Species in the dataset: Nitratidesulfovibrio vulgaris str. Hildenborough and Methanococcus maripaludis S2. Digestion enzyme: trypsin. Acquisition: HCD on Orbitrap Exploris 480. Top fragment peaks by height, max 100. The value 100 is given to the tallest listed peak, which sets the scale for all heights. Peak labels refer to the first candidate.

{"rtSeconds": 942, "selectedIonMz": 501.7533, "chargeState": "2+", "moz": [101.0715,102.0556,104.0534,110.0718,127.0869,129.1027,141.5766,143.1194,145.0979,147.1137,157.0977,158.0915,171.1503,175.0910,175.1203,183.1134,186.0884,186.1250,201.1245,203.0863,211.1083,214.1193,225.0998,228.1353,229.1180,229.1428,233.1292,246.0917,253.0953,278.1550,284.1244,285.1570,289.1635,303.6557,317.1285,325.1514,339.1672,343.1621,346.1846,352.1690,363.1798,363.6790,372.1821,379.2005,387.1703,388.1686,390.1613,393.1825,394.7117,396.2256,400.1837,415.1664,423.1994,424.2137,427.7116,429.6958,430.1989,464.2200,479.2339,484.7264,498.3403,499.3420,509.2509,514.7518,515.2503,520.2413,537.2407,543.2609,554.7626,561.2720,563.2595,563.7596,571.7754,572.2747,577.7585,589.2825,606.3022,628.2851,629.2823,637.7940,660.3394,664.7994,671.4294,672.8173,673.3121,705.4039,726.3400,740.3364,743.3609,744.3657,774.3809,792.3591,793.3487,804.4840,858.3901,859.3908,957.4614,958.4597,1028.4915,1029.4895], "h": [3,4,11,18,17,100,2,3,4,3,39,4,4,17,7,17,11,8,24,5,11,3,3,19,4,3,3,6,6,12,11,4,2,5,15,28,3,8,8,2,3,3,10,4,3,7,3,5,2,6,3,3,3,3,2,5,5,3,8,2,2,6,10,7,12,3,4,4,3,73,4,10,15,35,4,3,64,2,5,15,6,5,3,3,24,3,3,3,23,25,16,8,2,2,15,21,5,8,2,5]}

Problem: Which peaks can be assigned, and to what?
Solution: 147.1137 y1; 278.1550 y2; 393.1825 y3; 464.2200 y4; 561.2720 y5; 660.3394 y6; 774.3809 y7; 229.1180 b2; 343.1621 b3; 129.1027 y1-H2O; 543.2609 y5-H2O; 211.1083 b2-H2O; 325.1514 b3-H2O; 424.2137 b4-H2O; 102.0556 a1; 201.1245 a2; 284.1244 int. PAD; 415.1664 int. PADM; 104.0534 Imm-M

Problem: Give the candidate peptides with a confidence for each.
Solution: EVNVPADMK 0.99
Apparently also in the isolation window: GVAMNAVDHPYGGGR (3+, m/z 500.91): 157.0977 b2; 175.1203 y1; 228.1353 b3; 289.1635 y3; 346.1846 y4; 509.2509 y5; 606.3022 y6; 743.3609 y7; 858.3901 y8; 957.4614 y9; 1028.4915 y10